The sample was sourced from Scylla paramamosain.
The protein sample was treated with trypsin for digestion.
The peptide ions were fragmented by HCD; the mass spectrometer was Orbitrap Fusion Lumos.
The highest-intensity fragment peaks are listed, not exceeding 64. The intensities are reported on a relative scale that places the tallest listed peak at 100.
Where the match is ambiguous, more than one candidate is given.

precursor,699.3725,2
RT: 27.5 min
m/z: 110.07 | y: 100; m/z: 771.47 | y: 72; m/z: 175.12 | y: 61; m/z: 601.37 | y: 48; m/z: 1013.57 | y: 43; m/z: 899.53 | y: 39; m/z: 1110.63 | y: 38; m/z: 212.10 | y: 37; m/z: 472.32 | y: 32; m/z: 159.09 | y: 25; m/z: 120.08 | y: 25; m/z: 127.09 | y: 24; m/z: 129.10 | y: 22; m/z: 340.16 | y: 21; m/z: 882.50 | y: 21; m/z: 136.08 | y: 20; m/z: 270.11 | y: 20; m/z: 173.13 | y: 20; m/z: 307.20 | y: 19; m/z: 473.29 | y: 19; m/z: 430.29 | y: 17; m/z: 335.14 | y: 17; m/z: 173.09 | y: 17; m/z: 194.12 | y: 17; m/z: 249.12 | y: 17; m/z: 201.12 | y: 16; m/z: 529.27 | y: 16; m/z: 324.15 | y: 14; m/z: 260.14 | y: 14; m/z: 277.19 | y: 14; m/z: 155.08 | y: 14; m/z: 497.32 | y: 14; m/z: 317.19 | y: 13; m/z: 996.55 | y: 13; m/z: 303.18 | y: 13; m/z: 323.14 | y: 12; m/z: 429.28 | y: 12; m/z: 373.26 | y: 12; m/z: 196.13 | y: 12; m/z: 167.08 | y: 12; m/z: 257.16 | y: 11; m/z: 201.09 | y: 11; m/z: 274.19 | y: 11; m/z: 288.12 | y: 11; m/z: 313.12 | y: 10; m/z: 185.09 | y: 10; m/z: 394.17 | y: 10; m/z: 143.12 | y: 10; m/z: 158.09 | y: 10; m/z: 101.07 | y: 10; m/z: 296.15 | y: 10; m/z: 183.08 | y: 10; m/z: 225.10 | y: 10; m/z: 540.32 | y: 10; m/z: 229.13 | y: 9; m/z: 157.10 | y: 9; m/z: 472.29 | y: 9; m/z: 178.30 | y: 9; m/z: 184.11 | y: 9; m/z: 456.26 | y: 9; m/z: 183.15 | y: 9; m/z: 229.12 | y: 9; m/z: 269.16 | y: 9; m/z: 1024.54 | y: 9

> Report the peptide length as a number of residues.
13 amino acid residues.

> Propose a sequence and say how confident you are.
EASPNQAVEVVVR - secure

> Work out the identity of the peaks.
101.07 immonium Q | 158.09 y1-NH3 | 173.09 a2 | 175.12 y1 | 183.08 b2-H2O | 201.09 b2 | 257.16 y2-NH3 | 270.11 b3-H2O | 274.19 y2 | 288.12 b3 | 340.16 internal-PNQ | 373.26 y3 | 472.32 y4 | 601.37 y5 | 771.47 y7 | 882.50 y8-NH3 | 899.53 y8 | 996.55 y9-NH3 | 1013.57 y9 | 1110.63 y10

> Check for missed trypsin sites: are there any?
The peptide contains none.

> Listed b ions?
b2 and b3.